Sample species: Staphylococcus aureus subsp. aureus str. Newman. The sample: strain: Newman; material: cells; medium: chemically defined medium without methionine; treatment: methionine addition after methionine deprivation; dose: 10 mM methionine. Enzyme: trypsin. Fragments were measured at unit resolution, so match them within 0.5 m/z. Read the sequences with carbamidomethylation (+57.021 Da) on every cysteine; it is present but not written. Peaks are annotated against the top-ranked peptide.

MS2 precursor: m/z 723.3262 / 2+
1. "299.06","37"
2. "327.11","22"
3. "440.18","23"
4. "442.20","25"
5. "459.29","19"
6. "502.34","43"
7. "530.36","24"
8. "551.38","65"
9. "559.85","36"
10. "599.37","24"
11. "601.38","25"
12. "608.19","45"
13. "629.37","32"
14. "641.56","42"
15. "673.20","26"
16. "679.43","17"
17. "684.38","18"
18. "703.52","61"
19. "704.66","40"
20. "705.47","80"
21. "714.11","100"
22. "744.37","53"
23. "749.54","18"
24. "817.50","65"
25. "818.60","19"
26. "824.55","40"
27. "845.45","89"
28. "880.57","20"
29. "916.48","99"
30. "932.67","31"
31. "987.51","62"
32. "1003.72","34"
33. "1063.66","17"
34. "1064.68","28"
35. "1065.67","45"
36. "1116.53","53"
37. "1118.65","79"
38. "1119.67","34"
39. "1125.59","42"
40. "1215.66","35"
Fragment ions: y5 629.37; y6 744.37; y7 845.45; y8 916.48; y9 987.51; y10 1116.53; y11 1215.66; b4 459.29; b5 530.36; b6 601.38; b8 817.50; y11-H2O^2 599.37; b7-H2O 684.38; a5 502.34; parent-H2O^2 714.11; b8 iso1 818.60
Peptide call: VMVEAATDEDAER[Label:13C(6)15N(4)] 0.99
Monoisotopic mass: 1444.6379 Da
Precursor error: -0.1 ppm
Share of listed intensity explained: 46%
Bonds covered: 7 of 12
Protein's organism: Staphylococcus aureus